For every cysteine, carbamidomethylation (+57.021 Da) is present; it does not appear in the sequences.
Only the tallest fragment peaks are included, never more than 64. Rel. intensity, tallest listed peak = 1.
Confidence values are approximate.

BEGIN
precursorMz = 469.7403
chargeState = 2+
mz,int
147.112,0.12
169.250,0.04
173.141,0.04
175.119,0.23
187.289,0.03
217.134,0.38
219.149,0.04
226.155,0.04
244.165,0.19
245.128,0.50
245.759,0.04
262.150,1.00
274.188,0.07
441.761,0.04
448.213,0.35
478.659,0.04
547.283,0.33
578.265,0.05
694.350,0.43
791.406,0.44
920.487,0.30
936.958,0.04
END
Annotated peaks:
175.119 → y1
262.150 → y2
448.213 → y4
547.283 → y5
694.350 → y6
791.406 → y7
245.128 → b2
217.134 → a2
Putative IDs:
#1 FPFVAN[Deamidated]SR: 0.99
PTMs: deamidation on N6; Molecular formula: C44H63N11O12; Precursor mass error: +0.3 ppm; Cleavages seen: 6 of 7; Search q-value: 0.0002; Taxon: Caenorhabditis elegans

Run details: The material is from Caenorhabditis elegans. Conditions of this sample: material: whole worm lysate, RNA bait pulldown; time: gravid adult; medium: NGM plates with E. coli HB101. Protein cleavage by trypsin. The mass spectrometer was Q Exactive. The peak lists were processed by MaxQuant, which moves fragments of known charge to their 1+ m/z.